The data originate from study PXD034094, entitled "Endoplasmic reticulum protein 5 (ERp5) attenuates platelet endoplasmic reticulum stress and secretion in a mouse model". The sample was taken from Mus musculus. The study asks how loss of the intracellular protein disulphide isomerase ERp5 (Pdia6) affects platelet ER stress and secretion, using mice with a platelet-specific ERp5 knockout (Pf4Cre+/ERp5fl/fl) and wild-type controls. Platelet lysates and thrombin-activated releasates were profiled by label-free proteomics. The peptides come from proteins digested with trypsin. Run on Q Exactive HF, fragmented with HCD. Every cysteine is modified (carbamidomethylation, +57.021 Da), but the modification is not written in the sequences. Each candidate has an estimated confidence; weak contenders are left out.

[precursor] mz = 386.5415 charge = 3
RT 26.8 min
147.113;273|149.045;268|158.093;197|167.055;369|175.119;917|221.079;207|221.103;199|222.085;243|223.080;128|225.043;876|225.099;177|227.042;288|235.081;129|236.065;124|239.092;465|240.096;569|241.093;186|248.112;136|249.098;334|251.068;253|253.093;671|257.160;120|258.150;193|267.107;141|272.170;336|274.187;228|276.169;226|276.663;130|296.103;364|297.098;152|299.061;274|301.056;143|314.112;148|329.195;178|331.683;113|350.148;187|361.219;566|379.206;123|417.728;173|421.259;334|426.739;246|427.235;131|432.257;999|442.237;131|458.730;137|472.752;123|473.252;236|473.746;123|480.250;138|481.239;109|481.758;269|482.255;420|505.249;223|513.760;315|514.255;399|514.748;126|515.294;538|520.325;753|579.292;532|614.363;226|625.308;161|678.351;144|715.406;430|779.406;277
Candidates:
  IQHTVM[+15.9949]ASVR, confident, 99%
Mods: oxidation on M6 | Elemental formula: C48H84N16O15S | Intensity explained: 36% | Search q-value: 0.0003 | Protein: von Willebrand factor (Vwf, Q8CIZ8) | Organism: Mus musculus | Neutral mass: 1156.603 Da
Ion assignments:
158.093,y1-NH3+
175.119,y1+
257.160,y2-NH3+
274.187,y2+
361.219,y3+
379.206,b3+
426.739,y8-CH4SO++
432.257,y4+
458.730,y8++
480.250,b4+
513.760,y9-H2O++
514.255,y9-NH3++
515.294,y5-CH4SO+
579.292,y5+
614.363,y6-CH4SO+
678.351,y6+
715.406,y7-CH4SO+
779.406,y7+